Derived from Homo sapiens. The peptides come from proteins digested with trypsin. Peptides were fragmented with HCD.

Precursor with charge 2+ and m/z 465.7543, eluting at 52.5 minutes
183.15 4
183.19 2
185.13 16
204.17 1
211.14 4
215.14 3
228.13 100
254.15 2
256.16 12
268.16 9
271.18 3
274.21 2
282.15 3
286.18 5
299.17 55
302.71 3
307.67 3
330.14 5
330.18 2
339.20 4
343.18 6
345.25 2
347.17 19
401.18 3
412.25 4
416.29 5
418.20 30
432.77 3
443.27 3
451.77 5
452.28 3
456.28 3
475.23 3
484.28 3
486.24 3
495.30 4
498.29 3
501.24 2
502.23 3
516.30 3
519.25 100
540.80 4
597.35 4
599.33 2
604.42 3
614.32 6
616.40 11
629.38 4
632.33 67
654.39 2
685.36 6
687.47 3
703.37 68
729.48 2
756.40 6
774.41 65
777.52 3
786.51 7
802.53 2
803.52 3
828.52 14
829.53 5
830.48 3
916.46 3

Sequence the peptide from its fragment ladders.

In neutral form, the 2+ precursor at m/z 465.7543 has a mass of 929.494 Da.

y series, reading in from the C-terminus, initial value water plus a proton (19.018):
y(n) 347.17: +328.15 = residues left unassigned
y(n) 418.20: +71.03 = A
y(n) 519.25: +101.05 = T
y(n) 632.33: +113.08 = L/I
y(n) 703.37: +71.04 = A
y(n) 774.41: +71.04 = A
Taking the last y ion from MH+ leaves 156.09 = possibly R, or G + V

b ions in order from the N-terminus, measured from a proton (1.007):
b2 228.13: +227.12 = possibly A + R, or L/I + N, or Q + V
b3 299.17: +71.04 = A
b4 412.25: +113.08 = L/I

So far the sequence reads [156.09 Da]AALTA[328.15 Da], with masses in place of the unread parts. L is written for L/I.

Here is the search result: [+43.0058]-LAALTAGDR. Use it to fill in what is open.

[+43.0058]-L accounts for the 156.09 gap (calc. 156.090).
GDR accounts for the 328.15 gap (calc. 328.150).
The whole peptide comes to 929.493 Da, against 929.494 measured.

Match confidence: near certain, 99%
Fragment assignments: int(AL) = 185.13 | int(LT) = 215.14 | b2 = 228.13 | int(AAL) = 256.16 | int(ALT-H2O) = 268.16 | a3 = 271.18 | int(ALT) = 286.18 | b3 = 299.17 | y6-H2O^2+ = 307.67 | y3-NH3 = 330.14 | y7-H2O^2+ = 343.18 | y3 = 347.17 | y4-NH3 = 401.18 | b4 = 412.25 | y4 = 418.20 | b5-H2O = 495.30 | y5-H2O = 501.24 | y5-NH3 = 502.23 | y5 = 519.25 | y6-H2O = 614.32 | y6 = 632.33 | y7-H2O = 685.36 | y7 = 703.37 | y8 = 774.41